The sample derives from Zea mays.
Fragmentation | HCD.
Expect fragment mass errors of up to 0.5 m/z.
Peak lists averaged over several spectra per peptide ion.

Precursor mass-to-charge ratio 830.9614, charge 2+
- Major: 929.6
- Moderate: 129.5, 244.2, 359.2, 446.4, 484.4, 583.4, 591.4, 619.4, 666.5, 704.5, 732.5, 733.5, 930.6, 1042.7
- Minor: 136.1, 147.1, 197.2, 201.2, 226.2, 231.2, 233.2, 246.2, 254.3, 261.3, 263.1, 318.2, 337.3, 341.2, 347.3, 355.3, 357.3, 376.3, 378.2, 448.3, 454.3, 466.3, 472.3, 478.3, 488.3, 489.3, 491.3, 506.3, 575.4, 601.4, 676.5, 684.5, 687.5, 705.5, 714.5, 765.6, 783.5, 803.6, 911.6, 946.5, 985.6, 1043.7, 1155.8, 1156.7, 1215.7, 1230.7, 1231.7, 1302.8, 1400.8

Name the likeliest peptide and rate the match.
1) KDDFLLPGVTEVTVK, probability 99%

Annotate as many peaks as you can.
147.1 [y1], 226.2 [b2-H2O], 244.2 [b2], 246.2 [y2], 341.2 [b3-H2O], 347.3 [y3], 359.2 [b3], 446.4 [y4], 478.3 [a4], 484.4 [b9-H2O++], 488.3 [b4-H2O], 506.3 [b4], 575.4 [y5], 591.4 [a5], 601.4 [b5-H2O], 619.4 [b5], 676.5 [y6], 704.5 [a6], 714.5 [b6-H2O], 732.5 [b6], 733.5 [b6 iso1], 911.6 [y9-H2O], 929.6 [y9], 930.6 [y9 iso1], 985.6 [b9], 1042.7 [y10], 1043.7 [y10 iso1], 1155.8 [y11], 1156.7 [y11 iso1], 1215.7 [b11], 1302.8 [y12], 1400.8 [y13-NH3]